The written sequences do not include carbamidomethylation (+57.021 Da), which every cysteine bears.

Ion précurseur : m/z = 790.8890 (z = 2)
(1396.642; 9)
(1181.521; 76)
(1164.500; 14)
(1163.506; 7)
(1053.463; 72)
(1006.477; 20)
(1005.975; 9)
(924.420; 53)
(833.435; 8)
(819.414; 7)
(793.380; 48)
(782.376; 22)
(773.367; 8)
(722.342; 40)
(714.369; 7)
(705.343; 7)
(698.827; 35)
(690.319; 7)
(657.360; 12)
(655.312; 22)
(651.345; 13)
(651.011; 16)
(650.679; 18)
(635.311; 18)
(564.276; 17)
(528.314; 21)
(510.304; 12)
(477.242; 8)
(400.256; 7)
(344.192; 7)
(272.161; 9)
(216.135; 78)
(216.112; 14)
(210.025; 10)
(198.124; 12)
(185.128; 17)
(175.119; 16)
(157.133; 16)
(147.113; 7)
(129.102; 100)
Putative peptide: ALSKQEMASASSSQR, firm
Formula: C62H109N21O25S
Share of listed intensity explained: 73%
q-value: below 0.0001
Explained peaks:
157.133: a2
175.119: y1
185.128: b2
198.124: SK-H2O internal
216.135: SK internal
272.161: b3
344.192: SKQ internal
400.256: b4
477.242: y4
510.304: b5-H2O
528.314: b5
564.276: y5
635.311: y6
655.312: y12^2+
657.360: b6
690.319: y13-NH3^2+
698.827: y13^2+
722.342: y7
782.376: precursor-NH3^2+
793.380: y8
924.420: y9
1053.463: y10
1163.506: y11-H2O
1164.500: y11-NH3
1181.521: y11
1396.642: y13

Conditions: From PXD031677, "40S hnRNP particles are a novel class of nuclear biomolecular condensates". The specimen is from Homo sapiens. The sample was digested using trypsin.